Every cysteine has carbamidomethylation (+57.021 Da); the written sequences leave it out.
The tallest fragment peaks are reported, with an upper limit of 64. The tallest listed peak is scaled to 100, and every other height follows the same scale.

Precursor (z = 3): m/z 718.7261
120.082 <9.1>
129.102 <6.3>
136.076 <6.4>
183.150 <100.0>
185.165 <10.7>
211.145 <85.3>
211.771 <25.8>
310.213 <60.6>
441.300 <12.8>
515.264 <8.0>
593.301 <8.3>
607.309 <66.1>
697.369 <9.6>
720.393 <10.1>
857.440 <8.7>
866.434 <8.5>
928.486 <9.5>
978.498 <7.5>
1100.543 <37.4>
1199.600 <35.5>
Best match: PIVIFGAGSIVGDAHLPAYEK (90%)
Modifications: none
Chemical formula: C101H156N24O28
Mass error: +2.0 ppm
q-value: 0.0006
Protein match: Oxidoreductase, Gfo/Idh/MocA family (BruAb1_0236, Q57FE1)
Organism: Brucella abortus
Peak assignments:
| m/z | ion |
|---|---|
| 607.309 | y5 |
| 720.393 | y6 |
| 857.440 | y7 |
| 928.486 | y8 |
| 1100.543 | y10 |
| 1199.600 | y11 |
| 866.434 | y17++ |
| 211.145 | b2 |
| 310.213 | b3 |
| 129.102 | y1-H2O |
| 183.150 | a2 |
| 120.082 | immonium F |
| 136.076 | immonium Y |

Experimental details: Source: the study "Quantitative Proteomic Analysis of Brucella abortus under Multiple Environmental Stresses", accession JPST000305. The biological source of the sample is Brucella abortus. Experimental condition: strain: 104-M; material: cells. For digestion, trypsin was used. Recorded on Q Exactive.